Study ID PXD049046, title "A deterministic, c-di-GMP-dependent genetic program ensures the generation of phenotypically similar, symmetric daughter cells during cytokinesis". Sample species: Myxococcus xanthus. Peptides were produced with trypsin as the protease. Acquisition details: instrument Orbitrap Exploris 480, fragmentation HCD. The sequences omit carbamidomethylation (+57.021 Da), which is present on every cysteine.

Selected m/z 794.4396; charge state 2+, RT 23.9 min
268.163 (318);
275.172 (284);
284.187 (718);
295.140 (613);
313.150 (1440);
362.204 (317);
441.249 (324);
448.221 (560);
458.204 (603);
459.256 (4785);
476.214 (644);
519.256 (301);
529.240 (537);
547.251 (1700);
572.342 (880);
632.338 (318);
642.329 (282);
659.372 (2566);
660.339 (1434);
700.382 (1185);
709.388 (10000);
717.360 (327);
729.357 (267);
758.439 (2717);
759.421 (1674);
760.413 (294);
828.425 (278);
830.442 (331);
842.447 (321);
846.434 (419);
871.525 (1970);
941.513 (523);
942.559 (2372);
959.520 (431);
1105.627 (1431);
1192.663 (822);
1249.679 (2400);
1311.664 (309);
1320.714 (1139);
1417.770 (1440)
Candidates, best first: {"AVPAGSYAIVSLPSQK": "99%"}
PTMs: none | Calculated mass: 1586.8668 Da | Share of listed intensity explained: 81% | Bond coverage: 13 of 15 | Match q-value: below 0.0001 | Precursor neutral mass: 1586.865 Da | Stretches of unproven order: A1-V2, Q15-K16
What each peak is: 709.388 (y14^2) | 459.256 (y4) | 758.439 (y7) | 659.372 (y6) | 1249.679 (y12) | 942.559 (y9) | 871.525 (y8) | 547.251 (internal PAGSYA) | 313.150 (internal PSQ) | 1417.770 (y14) | 1105.627 (y10) | 700.382 (y14-H2O^2) | 1320.714 (y13) | 572.342 (y5) | 1192.663 (y11) | 476.214 (internal PAGSY) | 295.140 (internal PSQ-H2O) | 830.442 (b9) | 717.360 (b8) | 441.249 (y4-H2O) | 268.163 (b3) | 362.204 (y3) | 275.172 (y2)